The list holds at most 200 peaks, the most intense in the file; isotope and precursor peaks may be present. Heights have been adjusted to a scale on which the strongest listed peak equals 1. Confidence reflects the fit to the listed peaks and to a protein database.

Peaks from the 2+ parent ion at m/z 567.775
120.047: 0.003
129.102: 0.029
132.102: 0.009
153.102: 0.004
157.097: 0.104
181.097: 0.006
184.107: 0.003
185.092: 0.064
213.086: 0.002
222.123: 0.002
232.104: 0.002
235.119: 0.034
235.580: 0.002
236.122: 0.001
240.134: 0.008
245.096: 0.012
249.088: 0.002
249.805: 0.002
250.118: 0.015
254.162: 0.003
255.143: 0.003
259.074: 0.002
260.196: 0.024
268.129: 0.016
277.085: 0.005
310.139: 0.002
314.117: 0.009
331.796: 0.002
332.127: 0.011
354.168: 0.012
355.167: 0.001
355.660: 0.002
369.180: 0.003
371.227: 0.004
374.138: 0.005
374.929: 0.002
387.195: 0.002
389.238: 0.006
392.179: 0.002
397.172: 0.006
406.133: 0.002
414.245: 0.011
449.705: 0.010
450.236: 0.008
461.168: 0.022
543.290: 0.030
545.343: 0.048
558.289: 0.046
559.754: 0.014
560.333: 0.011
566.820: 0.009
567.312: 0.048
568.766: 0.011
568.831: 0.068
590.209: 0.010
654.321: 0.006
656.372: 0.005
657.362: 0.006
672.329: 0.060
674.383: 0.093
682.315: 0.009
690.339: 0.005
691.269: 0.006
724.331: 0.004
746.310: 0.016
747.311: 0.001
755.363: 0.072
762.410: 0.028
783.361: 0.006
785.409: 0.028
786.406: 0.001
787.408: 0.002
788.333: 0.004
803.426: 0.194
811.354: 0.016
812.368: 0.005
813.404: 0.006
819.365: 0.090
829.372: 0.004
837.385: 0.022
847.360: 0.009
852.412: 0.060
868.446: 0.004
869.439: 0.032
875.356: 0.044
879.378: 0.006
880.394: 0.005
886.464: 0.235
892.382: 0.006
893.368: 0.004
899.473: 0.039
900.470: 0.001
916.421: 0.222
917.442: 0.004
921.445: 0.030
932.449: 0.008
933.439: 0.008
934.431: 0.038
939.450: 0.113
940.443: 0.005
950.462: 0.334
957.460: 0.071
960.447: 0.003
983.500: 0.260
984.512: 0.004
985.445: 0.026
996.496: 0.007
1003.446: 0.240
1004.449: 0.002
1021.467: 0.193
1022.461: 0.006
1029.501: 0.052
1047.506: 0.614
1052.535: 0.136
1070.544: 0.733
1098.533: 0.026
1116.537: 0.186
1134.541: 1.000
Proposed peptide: SPM(+15.99)EEREKL (high)
Bond coverage: 8 of 8; Observed mass: 1133.535 Da
Ion assignments:
132.102 y1
157.097 a2
185.092 b2
260.196 y2
268.129 b3-CH4SO
314.117 b3-H2O
332.127 b3
371.227 y3-H2O
374.138 int(PM(+15.99)E)
389.238 y3
397.172 b4-CH4SO
414.245 int(REK)
461.168 b4
543.290 int(EREK)
545.343 y4
590.209 b5
656.372 y5-H2O
657.362 y5-NH3
674.383 y5
682.315 b6-CH4SO
746.310 b6
747.311 b6 isotope
785.409 y6-H2O
786.406 y6-H2O isotope
803.426 y6
811.354 b7-CH4SO
847.360 a7
875.356 b7
886.464 y7-CH4SO
932.449 y7-H2O
933.439 y7-NH3
939.450 b8-CH4SO
950.462 y7
985.445 b8-H2O
1003.446 b8
1004.449 b8 isotope
1029.501 y8-H2O
1047.506 y8
1134.541 prec

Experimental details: The sample under study is from Homo sapiens. Sample conditions: strain: C1R.B*07:02; material: B-lymphoblastoid cells; genotype: transfected with HLA-B*07:02; treatment: uninfected; extract: HLA class I peptides immunopurified with W6/32 antibody; fraction: pool 9. Enzyme: none (no digestion step). Acquisition was done on Q Exactive.